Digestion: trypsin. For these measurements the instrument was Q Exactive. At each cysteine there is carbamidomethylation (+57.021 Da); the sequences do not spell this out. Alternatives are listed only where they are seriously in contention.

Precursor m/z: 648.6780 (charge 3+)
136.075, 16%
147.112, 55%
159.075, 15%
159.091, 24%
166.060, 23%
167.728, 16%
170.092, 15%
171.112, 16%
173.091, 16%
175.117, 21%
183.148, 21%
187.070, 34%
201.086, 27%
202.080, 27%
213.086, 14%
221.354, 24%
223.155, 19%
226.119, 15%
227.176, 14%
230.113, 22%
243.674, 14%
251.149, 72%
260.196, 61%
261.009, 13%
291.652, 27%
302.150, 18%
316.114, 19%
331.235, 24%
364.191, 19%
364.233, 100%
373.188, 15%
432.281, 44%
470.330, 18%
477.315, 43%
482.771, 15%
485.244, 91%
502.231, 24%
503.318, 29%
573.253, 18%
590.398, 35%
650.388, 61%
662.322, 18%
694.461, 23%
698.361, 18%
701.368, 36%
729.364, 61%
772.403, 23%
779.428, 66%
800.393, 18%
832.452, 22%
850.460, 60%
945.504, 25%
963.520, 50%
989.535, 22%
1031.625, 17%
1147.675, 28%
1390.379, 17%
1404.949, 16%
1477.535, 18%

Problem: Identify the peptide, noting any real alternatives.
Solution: {"IHLLLGDSNMAEFATALK": "confident"}

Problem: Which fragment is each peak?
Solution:
- 364.233: b3
- 251.149: b2
- 779.428: y7
- 260.196: y2
- 650.388: y6
- 850.460: y8
- 147.112: y1
- 963.520: b9
- 432.281: y4
- 477.315: b4
- 590.398: b5
- 503.318: y5
- 202.080: internal-SN
- 201.086: internal-AE
- 945.504: b9-H2O
- 331.235: y3
- 832.452: y8-H2O
- 223.155: a2
- 171.112: internal-LG
- 173.091: internal-AT
- 227.176: internal-LL

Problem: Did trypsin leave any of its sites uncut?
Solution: Count: 0.

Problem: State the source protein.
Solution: Pup--protein ligase (NITMOv2_0805, A0A0K2G8H4), residues 242 to 259.